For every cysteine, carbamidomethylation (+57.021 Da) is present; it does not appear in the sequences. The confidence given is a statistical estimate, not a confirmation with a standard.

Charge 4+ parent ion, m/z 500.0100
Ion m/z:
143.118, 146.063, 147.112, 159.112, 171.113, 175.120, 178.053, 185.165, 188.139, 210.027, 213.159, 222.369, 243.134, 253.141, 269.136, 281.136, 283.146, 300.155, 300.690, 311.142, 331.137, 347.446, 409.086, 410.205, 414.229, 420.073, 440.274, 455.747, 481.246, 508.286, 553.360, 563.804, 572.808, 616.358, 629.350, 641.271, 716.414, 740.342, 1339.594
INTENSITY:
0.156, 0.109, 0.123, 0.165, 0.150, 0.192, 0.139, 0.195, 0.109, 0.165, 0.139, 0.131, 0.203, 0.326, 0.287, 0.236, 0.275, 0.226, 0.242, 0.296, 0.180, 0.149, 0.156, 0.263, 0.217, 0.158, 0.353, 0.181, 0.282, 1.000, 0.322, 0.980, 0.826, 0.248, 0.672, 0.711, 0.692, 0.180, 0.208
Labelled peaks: 143.12 = int VA-CO, 147.11 = y1, 171.11 = int VA, 185.17 = int VL-CO, 213.16 = int VL, 243.13 = int LE, 283.15 = a2, 300.16 = int LEG, 311.14 = b2, 410.21 = b3, 414.23 = y6-H2O 2+, 440.27 = y3, 481.25 = b4, 508.29 = y8 2+, 553.36 = y4, 563.80 = y9-H2O 2+, 572.81 = y9 2+, 629.35 = y10 2+, 641.27 = b5, 716.41 = y5, 740.34 = b6
Interpretation: FYVACVLEGLEYLHRK (probable)
Modified residues: only the fixed ones | Explained intensity: 71% | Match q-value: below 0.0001 | Protein's organism: Caenorhabditis elegans | Observed mass: 1996.011 Da | Residues the ladder does not order: F1-Y2, G9-E11, H14-R15

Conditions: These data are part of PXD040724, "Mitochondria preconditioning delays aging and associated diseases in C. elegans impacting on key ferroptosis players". Material from Caenorhabditis elegans was analysed. About 4000 worms per sample lysed with a TissueLyser II, in-solution tryptic digestion, micro-SPE clean-up, LC-MS/MS on a Q Exactive. Conditions of this sample: material: whole worms; extract: tryptic digest of worm lysate. Digested with trypsin. Instrument of acquisition: Q Exactive.